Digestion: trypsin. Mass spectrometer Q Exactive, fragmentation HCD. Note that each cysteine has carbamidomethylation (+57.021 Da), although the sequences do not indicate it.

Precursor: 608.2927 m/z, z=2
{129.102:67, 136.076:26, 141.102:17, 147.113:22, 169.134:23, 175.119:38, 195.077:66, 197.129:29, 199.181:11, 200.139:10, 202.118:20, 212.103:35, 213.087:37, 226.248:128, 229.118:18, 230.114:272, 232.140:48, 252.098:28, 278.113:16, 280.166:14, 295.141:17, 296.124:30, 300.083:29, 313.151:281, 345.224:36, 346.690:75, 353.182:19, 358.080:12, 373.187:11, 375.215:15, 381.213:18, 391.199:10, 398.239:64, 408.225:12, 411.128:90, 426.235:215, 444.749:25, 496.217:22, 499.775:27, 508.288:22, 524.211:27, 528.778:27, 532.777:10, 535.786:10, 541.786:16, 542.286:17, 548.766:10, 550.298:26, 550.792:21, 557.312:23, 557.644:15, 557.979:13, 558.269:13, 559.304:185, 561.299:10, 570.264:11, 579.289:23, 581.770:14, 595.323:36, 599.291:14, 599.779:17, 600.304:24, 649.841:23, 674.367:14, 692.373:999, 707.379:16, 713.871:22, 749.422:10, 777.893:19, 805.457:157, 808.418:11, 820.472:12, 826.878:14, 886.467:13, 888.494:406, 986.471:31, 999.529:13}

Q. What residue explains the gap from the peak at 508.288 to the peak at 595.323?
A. The two peaks differ by 87.035; this matches serine (S), residue mass 87.032.

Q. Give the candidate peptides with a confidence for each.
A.
1) TQT[Phospho]LPSYLGR	confident, 99%

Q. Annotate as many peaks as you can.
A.
Imm-Y: 136.076
y1: 175.119
a2: 202.118
b2-H2O: 212.103
b2-NH3: 213.087
b2: 230.114
y2: 232.140
b3-H3PO4: 313.151
y3: 345.224
y6(2+): 346.690
b3: 411.128
b4-H3PO4: 426.235
y8-H3PO4(2+): 444.749
a4: 496.217
y4: 508.288
b4: 524.211
y9-H2O(2+): 548.766
precursor-H3PO4(2+): 559.304
y5: 595.323
precursor-H2O(2+): 599.291
precursor-NH3(2+): 599.779
y6-H2O: 674.367
y6: 692.373
y7: 805.457
b8-H3PO4: 886.467
y8-H3PO4: 888.494
y8: 986.471

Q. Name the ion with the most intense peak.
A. That's y6 at m/z 692.373, in other words the last 6 residues (PSYLGR), charge 1+.

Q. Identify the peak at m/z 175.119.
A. Peak m/z 175.119 -> y1: the last residue (R), charge 1+.